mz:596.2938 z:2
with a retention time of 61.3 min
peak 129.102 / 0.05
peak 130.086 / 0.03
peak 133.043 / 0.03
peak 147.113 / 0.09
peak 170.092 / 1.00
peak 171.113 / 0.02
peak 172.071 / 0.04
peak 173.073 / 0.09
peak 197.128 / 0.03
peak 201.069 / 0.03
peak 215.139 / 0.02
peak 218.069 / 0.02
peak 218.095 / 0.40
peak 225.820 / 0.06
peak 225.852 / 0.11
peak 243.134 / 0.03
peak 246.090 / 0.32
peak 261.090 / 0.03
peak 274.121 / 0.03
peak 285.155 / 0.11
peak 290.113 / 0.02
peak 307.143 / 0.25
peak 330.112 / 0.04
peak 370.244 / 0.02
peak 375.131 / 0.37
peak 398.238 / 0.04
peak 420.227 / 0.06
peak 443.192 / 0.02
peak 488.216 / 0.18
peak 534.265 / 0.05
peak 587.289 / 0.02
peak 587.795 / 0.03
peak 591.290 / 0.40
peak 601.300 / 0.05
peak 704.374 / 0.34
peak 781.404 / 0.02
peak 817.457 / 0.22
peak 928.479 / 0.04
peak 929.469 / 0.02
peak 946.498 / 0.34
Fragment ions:
147.113: y1 +K
307.143: y2 +C(cam)
420.227: y3 +L
534.265: y4 +N
591.290: y5 +G
704.374: y6 +L
817.457: y7 +I
946.498: y8 +E
246.090: b2 +(cam)-GM
375.131: b3 +E
488.216: b4 +I
601.300: b5 +L
129.102: y1-H2O
130.086: y1-NH3
290.113: y2-NH3
929.469: y8-NH3
218.095: a2
587.289: prec-H2O++
171.113: int(LG)
172.071: int(GN)
215.139: int(EI-CO)
243.134: int(EI)
261.090: int(ME)
274.121: int(LC(cam))
285.155: int(LGN)
398.238: int(ILGN)
133.043: imm(C(cam))
587.795: prec-H2O++ isotope
Candidate: (cam)-GMEILGNLC(cam)K
Confidence in the match: favoured, 70%
Other possibilities: something unlisted [outside chance, 30%]
Observed mass: 1190.573 Da

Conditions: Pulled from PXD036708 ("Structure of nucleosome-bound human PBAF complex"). The specimen is from Homo sapiens. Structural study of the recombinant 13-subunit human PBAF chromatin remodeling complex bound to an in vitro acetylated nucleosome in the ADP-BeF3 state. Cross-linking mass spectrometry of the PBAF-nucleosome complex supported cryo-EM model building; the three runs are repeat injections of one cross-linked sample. Recorded for this sample: strain: Expi293F; material: purified recombinant PBAF complex bound to acetylated nucleosome; treatment: DSS cross-linking with ADP-BeF3. Cleavage enzyme: trypsin. Fragmentation was carried out by HCD, with Q Exactive as the instrument.